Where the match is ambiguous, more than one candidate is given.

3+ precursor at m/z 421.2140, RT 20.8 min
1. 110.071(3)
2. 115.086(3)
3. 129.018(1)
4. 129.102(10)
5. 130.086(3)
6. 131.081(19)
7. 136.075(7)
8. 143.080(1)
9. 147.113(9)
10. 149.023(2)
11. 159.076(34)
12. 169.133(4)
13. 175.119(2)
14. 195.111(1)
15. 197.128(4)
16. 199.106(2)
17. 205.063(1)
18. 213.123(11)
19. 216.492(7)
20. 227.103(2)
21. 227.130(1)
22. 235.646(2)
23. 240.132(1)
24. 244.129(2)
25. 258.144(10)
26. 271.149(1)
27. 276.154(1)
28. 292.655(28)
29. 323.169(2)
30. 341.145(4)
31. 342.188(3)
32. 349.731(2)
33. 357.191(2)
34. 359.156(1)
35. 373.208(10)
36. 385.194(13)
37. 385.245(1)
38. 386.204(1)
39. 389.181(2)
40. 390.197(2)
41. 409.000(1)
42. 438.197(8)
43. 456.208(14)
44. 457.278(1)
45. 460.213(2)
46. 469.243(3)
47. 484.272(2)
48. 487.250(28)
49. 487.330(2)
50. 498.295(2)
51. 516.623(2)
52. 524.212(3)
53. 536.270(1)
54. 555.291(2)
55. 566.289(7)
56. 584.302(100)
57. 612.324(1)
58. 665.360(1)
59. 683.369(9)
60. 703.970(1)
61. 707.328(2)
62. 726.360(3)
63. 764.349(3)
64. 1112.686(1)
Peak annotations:
- y1-H2O+, 129.10
- y1-NH3+, 130.09
- imm Y, 136.08
- y1+, 147.11
- y2-H2O+, 258.14
- b2+, 271.15
- y2+, 276.15
- a3+, 357.19
- y3+, 373.21
- b3+, 385.19
- y9-H2O++, 487.25
- y4+, 536.27
- b5+, 555.29
- b6+, 612.32
- y6+, 707.33
- b7+, 726.36
- y7+, 764.35
Candidate: NRNLGGNYPEK (very strong)
PTMs: none; Mass error: -0.7 ppm; Matched intensity: 25%; Bond coverage: 9 of 10; Protein match: E3 ubiquitin-protein ligase RBBP6 (Rbbp6, P97868); Residues: 892-902; Taxon: Mus musculus; Precursor neutral mass: 1260.620 Da

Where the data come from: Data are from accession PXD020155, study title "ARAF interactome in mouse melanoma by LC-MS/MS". The biological source of the sample is Mus musculus. Sample conditions: strain: NRAS-mutated mouse melanoma cells; material: cultured melanoma cells; medium: HAM F-12 with 10% fetal bovine serum; extract: anti-ARAF immunoprecipitation, on-bead tryptic digest. Proteolysis: trypsin. Precursors were fragmented using HCD; instrument: Q Exactive HF-X.